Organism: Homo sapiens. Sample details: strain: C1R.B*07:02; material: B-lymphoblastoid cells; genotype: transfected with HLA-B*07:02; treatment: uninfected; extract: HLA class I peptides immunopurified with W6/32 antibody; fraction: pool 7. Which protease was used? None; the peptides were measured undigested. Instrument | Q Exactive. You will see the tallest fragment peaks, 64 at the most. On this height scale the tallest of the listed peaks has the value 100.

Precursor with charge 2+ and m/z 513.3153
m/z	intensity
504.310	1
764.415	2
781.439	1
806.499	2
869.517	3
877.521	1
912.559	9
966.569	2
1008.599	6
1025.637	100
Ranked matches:
1. RPGASVGRLL - weak, 60%
2. anything else - weak, 40%
Observed mass: 1024.616 Da
Peaks accounted for: precursor-H2O^2 = 504.310, b8-NH3 = 764.415, b8 = 781.439, y9 = 869.517